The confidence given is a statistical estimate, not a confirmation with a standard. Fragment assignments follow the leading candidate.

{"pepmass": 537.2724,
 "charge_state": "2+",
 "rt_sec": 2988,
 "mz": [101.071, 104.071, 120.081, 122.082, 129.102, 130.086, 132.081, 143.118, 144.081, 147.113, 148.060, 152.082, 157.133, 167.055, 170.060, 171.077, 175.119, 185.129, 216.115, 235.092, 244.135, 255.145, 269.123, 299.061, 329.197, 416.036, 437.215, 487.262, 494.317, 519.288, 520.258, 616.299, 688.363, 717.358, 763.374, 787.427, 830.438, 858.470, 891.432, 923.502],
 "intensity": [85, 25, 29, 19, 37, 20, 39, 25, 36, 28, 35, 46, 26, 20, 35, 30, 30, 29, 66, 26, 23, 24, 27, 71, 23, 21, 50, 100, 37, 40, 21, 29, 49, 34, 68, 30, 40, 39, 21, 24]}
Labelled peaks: y1 148.060; y2 235.092; y6 717.358; y7 830.438; a1 216.115; a2 329.197; imm(Q) 101.071
Rank 1: [+57.0215]-WIRPQTSE, probability 65%
Observed mass: 1072.530 Da

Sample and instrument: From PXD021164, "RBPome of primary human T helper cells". Source species: Homo sapiens. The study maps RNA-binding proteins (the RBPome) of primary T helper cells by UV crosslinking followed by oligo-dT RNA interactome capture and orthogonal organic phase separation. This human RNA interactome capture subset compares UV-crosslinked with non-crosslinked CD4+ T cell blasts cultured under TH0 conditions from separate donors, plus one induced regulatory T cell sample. Enzymatic digestion was performed using trypsin. These are HCD spectra acquired on Q Exactive HF.